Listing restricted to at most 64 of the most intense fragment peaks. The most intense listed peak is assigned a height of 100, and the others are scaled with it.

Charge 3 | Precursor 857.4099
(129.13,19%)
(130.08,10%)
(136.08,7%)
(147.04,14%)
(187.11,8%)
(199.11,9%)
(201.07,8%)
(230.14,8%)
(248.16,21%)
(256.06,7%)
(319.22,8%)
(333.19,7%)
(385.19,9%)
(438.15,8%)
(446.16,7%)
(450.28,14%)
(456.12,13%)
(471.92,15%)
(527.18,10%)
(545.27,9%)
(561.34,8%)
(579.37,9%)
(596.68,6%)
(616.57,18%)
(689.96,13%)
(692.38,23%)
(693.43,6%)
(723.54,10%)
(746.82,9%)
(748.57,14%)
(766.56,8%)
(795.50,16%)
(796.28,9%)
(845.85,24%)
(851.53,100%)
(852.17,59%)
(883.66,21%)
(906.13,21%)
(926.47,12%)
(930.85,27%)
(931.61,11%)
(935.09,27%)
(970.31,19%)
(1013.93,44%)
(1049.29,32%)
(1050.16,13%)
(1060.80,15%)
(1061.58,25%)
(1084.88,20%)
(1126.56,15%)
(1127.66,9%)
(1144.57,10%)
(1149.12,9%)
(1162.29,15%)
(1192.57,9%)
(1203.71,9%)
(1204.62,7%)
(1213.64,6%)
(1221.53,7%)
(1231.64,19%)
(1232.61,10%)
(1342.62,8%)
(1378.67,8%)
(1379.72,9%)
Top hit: EGSEAASKGDFLFSSDHLIEMATK (0.99)
Mods: none
Formula: C111H172N28O40S
Theoretical neutral mass: 2569.2006 Da
Error: +2.8 ppm
Intensity explained: 69%
Bond coverage: 20 of 23
Species: Mus musculus
Precursor neutral mass: 2569.208 Da
Order not shown by the fragments: G9-F11, S15-D16
What each peak is:
(129.13,19%) y1-18
(130.08,10%) unassigned
(136.08,7%) unassigned
(147.04,14%) y1
(187.11,8%) b2
(199.11,9%) unassigned
(201.07,8%) unassigned
(230.14,8%) y2-18
(248.16,21%) y2
(256.06,7%) b3-18
(319.22,8%) y3
(333.19,7%) unassigned
(385.19,9%) b4-18
(438.15,8%) unassigned
(446.16,7%) a5
(450.28,14%) y4
(456.12,13%) b5-18
(471.92,15%) y8^2+
(527.18,10%) b6-18
(545.27,9%) b6
(561.34,8%) y5-18
(579.37,9%) y5
(596.68,6%) b12^2+
(616.57,18%) y11^2+
(689.96,13%) y12^2+
(692.38,23%) y6
(693.43,6%) y6 isotope
(723.54,10%) y20^3+
(746.82,9%) y13^2+
(748.57,14%) b15-18^2+
(766.56,8%) y21^3+
(795.50,16%) y22^3+
(796.28,9%) unassigned
(845.85,24%) unassigned
(851.53,100%) parent-18^3+
(852.17,59%) unassigned
(883.66,21%) b17^2+
(906.13,21%) y16^2+
(926.47,12%) unassigned
(930.85,27%) unassigned
(931.61,11%) unassigned
(935.09,27%) unassigned
(970.31,19%) y17^2+
(1013.93,44%) y18^2+
(1049.29,32%) y19^2+
(1050.16,13%) unassigned
(1060.80,15%) unassigned
(1061.58,25%) unassigned
(1084.88,20%) y20^2+
(1126.56,15%) b21^2+ or y10-18
(1127.66,9%) unassigned
(1144.57,10%) y10
(1149.12,9%) y21^2+
(1162.29,15%) b22^2+
(1192.57,9%) b12 or y22^2+
(1203.71,9%) b23-18^2+
(1204.62,7%) unassigned
(1213.64,6%) y11-18
(1221.53,7%) y23^2+
(1231.64,19%) y11
(1232.61,10%) y11 isotope
(1342.62,8%) unassigned
(1378.67,8%) y12
(1379.72,9%) unassigned

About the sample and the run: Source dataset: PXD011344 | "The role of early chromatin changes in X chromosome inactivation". Origin (species): Mus musculus. Sample details: strain: TX1072 female embryonic stem cell line or derived clone; material: embryonic stem cell nuclear extract; extract: anti-FLAG immunoprecipitation, on-bead digest. Proteins were proteolysed with trypsin. The fragmentation method was HCD, and the measurements were made on Orbitrap Fusion. Fragment m/z values are accurate only to about 0.5.